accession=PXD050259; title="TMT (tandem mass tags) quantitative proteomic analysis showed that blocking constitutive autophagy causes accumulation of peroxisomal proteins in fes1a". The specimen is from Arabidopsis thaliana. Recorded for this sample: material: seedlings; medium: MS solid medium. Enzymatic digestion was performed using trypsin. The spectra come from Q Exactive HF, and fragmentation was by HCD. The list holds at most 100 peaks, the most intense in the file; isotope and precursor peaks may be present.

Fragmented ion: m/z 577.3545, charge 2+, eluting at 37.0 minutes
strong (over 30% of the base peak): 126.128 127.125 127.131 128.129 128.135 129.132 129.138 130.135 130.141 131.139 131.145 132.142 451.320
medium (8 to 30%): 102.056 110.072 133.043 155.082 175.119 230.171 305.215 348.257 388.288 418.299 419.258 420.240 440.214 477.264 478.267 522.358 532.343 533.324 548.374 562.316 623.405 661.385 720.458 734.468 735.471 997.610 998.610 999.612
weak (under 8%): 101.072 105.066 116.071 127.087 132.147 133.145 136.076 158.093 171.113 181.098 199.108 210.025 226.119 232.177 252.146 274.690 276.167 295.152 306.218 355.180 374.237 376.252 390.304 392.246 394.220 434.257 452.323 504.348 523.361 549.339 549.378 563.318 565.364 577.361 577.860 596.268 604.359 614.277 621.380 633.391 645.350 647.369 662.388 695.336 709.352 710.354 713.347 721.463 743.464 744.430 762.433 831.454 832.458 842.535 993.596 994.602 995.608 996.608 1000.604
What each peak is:
y1 +R: 175.119
y5: 621.380
y6 +I: 734.468
b1 +(tmtpro)-D: 420.240
b2 +I: 533.324
b4 +PI: 743.464
b5 +V: 842.535
y1-NH3: 158.093
y2-NH3: 295.152
y3-NH3: 394.220
y5-NH3: 604.359
a1: 392.246
imm. H: 110.072
intact tag: 305.215
reporter ion: 126.128
reporter ion: 127.125
reporter ion: 127.131
reporter ion: 128.129
reporter ion: 128.135
reporter ion: 129.132
reporter ion: 129.138
reporter ion: 130.135
reporter ion: 130.141
reporter ion: 131.139
reporter ion: 131.145
reporter ion: 132.142
reporter ion: 132.147
reporter ion: 133.145
intact tag isotope: 306.218
y6 isotope: 735.471
Candidates:
#1 (tmtpro)-DIPIVHR | 99%
Calculated monoisotopic mass: 1152.6940 Da
Matched intensity: 70%
Backbone bonds with an ion: 5 of 6
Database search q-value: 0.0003
Precursor neutral mass: 1152.694 Da
Residues whose order the peaks leave open: P3-I4